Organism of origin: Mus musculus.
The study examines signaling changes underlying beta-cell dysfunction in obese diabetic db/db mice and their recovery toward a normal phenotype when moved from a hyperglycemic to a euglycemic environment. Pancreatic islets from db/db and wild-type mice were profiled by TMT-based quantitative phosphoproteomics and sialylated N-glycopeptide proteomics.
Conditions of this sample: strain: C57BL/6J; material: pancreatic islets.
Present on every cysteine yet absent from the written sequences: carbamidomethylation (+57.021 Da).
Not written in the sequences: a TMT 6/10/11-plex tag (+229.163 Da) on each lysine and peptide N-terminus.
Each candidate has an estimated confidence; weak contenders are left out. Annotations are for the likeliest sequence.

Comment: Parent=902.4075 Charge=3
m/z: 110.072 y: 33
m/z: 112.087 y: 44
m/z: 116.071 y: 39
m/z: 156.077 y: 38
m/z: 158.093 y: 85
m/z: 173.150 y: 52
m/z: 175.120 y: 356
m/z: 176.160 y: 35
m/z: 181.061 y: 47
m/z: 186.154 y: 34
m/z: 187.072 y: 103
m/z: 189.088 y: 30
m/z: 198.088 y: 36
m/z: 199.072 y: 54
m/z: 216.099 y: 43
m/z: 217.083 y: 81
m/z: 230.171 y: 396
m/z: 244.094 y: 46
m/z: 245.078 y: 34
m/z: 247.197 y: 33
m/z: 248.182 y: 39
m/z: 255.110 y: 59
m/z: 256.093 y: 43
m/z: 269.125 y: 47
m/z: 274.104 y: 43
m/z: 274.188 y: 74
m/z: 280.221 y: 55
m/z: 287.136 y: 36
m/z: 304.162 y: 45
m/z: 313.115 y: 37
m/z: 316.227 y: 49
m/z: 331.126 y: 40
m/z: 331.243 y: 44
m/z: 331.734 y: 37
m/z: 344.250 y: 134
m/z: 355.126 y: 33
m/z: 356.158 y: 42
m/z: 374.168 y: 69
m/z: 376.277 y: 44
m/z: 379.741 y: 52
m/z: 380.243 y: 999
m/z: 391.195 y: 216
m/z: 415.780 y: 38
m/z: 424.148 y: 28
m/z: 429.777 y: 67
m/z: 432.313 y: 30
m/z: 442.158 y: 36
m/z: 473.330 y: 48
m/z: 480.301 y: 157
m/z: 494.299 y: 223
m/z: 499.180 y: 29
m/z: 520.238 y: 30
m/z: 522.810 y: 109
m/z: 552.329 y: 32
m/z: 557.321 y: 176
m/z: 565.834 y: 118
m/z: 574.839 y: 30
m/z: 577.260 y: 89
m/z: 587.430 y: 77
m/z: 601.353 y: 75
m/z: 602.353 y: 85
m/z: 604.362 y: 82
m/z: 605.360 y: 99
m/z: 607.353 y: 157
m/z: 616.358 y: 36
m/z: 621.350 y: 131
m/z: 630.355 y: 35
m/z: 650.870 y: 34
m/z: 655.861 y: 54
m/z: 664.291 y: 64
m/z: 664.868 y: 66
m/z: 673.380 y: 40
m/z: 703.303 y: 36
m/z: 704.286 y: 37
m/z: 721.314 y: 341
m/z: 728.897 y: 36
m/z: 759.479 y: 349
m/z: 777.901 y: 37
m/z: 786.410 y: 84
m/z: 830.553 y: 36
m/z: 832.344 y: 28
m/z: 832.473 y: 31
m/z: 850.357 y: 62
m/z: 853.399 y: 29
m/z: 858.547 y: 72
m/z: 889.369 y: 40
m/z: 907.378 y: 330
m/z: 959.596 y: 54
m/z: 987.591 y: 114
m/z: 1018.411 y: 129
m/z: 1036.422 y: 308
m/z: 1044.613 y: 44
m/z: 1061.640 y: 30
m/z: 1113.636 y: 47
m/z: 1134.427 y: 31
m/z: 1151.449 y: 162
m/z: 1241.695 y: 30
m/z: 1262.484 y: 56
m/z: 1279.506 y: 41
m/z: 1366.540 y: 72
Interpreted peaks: 175.120 y1, 304.162 y2, 391.195 y3, 520.238 y4, 577.260 y5, 664.291 y6, 721.314 y7, 850.357 y8, 907.378 y9, 1036.422 y10, 1151.449 y11, 1279.506 y12, 1366.540 y13, 587.430 b1, 759.479 b3, 380.243 b3++, 858.547 b4, 429.777 b4++, 987.591 b5, 494.299 b5++, 1044.613 b6, 522.810 b6++, 158.093 y1-NH3, 287.136 y2-NH3, 374.168 y3-NH3, 703.303 y7-H2O, 704.286 y7-NH3, 832.344 y8-H2O, 889.369 y9-H2O, 1018.411 y10-H2O, 1134.427 y11-NH3, 1262.484 y12-NH3, 1113.636 b7-H3PO4, 557.321 b7-H3PO4++, 1241.695 b8-H3PO4, 621.350 b8-H3PO4++, 664.868 b9-H3PO4++, 728.897 b10-H3PO4++, 786.410 b11-H3PO4++, 830.553 a4, 959.596 a5, 187.072 int(EG), 189.088 int(ES-CO), 198.088 int(QS-H2O), 199.072 int(ES-H2O), 216.099 int(QS), 217.083 int(ES), 244.094 int(QD), 245.078 int(DE), 256.093 int(EGS-H2O), 274.104 int(EGS), 313.115 int(SQD-H2O), 331.126 int(SQD), 112.087 imm R-NH3, 230.171 cleaved tag
Match: KGDVEGS[Phospho]QSQDEGEGSGESER [very strong, 98%]
Molecular formula: C98[13C]8H172N29[15N]2O49P
Explained intensity: 73%
Bonds covered: 18 of 20
Source protein: Structural maintenance of chromosomes protein 3 (Smc3, Q9CW03)
Observed mass: 2704.201 Da
Order not fixed by the main ion series: G2-D3, S7-Q8